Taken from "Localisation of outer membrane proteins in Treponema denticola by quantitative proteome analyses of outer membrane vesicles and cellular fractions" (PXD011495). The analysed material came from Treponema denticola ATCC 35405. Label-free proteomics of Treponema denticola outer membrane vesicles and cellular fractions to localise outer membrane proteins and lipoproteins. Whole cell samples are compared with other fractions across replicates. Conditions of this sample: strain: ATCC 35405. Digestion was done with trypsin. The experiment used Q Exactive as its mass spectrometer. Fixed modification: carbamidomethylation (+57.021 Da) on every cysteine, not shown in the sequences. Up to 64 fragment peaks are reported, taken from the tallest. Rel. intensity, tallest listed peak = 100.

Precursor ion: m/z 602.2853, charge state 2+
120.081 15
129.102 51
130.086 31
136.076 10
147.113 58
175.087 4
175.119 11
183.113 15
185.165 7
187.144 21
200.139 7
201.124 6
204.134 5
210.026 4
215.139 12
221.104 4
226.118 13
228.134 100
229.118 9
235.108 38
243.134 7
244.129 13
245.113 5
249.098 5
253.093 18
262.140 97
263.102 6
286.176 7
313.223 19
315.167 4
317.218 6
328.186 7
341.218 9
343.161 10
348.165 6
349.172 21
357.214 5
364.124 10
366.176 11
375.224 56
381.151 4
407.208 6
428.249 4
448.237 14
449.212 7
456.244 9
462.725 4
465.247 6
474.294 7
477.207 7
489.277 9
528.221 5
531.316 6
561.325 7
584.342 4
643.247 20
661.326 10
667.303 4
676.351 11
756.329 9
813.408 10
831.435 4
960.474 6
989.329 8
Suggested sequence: DFQHDIVSDK
Probability: 99%
Theoretical neutral mass: 1202.5568 Da
Error: -0.6 ppm
Bond coverage: 8 of 9
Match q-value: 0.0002
Organism: Treponema denticola
Precursor neutral mass: 1202.556 Da
Identified fragments: 120.081 = F immonium, 129.102 = y1-H2O, 130.086 = y1-NH3, 147.113 = y1, 201.124 = DI-CO internal, 229.118 = DI internal, 235.108 = a2, 244.129 = y2-H2O, 245.113 = y2-NH3, 253.093 = HD internal, 262.140 = y2, 263.102 = b2, 328.186 = DIV internal, 349.172 = y3, 366.176 = HDI internal, 381.151 = QHD internal, 407.208 = y7++, 448.237 = y4, 462.725 = y8-NH3++, 465.247 = HDIV internal, 528.221 = b4, 561.325 = y5, 643.247 = b5, 676.351 = y6, 756.329 = b6, 813.408 = y7
Looks chimeric with: LEEGIGDVNTR, 2+, precursor 601.80. Ions: 175.119 = y1, 243.134 = b2, 489.277 = y4, 661.326 = y6, 831.435 = y8, 960.474 = y9